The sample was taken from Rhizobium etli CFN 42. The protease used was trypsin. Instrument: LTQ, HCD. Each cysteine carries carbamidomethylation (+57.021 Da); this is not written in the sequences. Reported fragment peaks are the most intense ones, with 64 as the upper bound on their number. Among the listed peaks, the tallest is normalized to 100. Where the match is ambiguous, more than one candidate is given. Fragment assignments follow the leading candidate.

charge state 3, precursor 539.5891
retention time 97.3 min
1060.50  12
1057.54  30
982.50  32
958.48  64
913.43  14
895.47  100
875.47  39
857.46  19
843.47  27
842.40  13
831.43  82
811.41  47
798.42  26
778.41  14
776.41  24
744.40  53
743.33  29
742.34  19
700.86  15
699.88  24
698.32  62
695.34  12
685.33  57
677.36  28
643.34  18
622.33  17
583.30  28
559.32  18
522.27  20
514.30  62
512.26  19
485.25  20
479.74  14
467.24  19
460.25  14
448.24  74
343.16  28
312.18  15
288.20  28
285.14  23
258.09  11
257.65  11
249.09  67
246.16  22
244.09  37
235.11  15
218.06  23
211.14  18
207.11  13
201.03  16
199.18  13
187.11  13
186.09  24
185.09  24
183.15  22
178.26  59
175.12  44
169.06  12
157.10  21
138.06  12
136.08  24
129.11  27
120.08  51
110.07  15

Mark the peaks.
- 175.12: y1
- 312.18: y2
- 512.26: y4
- 583.30: y5
- 698.32: y6
- 811.41: y7
- 958.48: y8
- 479.74: y8++
- 1057.54: y9
- 467.24: y12+++
- 218.06: b2
- 343.16: internal-DQV
- 110.07: imm. H
- 120.08: imm. F

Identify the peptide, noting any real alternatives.
1. GCDQVVFLDAAEHR (99%)
Apparently also in the isolation window: FHSIPCPTYPEIR [z=3] - b2 285.14, y2 288.20, b4 485.25, y4 514.30, y5 677.36, b6 742.34, y6 778.41, y7 875.47